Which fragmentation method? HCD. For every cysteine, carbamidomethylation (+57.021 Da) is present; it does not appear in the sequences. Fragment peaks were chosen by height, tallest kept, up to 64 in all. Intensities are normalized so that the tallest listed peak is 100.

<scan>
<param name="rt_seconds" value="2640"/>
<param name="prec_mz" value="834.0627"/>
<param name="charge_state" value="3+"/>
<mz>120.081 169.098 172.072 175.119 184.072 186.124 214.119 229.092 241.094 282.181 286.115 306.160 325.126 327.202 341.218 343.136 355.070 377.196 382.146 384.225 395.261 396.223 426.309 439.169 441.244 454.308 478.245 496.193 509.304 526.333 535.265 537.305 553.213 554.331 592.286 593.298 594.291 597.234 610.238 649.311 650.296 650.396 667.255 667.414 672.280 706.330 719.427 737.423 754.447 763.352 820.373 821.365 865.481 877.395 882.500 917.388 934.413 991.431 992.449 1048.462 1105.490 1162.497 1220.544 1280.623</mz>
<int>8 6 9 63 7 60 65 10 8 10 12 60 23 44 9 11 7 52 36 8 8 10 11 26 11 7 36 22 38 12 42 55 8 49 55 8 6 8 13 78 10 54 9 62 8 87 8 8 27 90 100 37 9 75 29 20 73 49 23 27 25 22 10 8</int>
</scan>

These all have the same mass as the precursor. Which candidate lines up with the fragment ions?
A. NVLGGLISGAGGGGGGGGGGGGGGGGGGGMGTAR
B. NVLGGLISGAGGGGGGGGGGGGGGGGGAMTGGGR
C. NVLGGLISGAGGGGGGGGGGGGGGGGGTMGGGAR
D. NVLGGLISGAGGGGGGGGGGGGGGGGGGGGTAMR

D
Matched b and y ion counts: 22 for A, 20 for B, 20 for C and 25 for D.

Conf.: very high, 99%
Ion assignments:
mz,ion
175.119,y1
306.160,y2
377.196,y3
478.245,y4
535.265,y5
592.286,y6
649.311,y7
706.330,y8
763.352,y9
820.373,y10
877.395,y11
934.413,y12
991.431,y13
1048.462,y14
1105.490,y15
1162.497,y16
917.388,y27++
214.119,b2
327.202,b3
384.225,b4
441.244,b5
554.331,b6
667.414,b7
754.447,b8
882.500,b10
537.305,b6-NH3
650.396,b7-NH3
737.423,b8-NH3
865.481,b10-NH3
186.124,a2
526.333,a6
172.072,GGG internal
229.092,GGGG internal
341.218,LGGL internal